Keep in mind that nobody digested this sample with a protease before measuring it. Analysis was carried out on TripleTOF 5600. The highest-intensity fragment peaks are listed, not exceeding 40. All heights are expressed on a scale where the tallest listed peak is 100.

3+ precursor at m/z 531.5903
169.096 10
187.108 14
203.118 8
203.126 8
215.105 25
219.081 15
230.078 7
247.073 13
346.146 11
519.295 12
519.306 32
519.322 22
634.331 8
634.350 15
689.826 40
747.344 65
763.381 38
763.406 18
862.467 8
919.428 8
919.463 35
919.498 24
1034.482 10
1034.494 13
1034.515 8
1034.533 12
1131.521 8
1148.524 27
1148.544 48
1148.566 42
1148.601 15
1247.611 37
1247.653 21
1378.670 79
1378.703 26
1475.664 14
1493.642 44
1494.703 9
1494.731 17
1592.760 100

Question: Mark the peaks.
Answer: y4 519.306, y5 634.331, y6 763.381, y7 862.467, y8 919.463, y9 1034.494, y10 1148.544, y11 1247.611, y12 1378.670, y12(2+) 689.826, y13 1493.642, y13(2+) 747.344, b2 215.105, b3 346.146, y10-17 1131.521, y13-18 1475.664, a2 187.108, precursor 1592.760, internal DM-28 219.081, internal ND 230.078, internal DM 247.073

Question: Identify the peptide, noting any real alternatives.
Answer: VDMVNDGVEDLRCK 99%

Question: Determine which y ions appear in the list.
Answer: y4, y5, y6, y7, y8, y9, y10, y11, y12 and y13.

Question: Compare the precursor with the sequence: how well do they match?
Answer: The m/z should be 531.5851 in theory, so the error is +9.8 ppm.

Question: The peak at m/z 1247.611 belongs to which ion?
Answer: The ion y11 gives the peak at m/z 1247.611; it corresponds to the last 11 residues (VNDGVEDLRCK), charge 1+.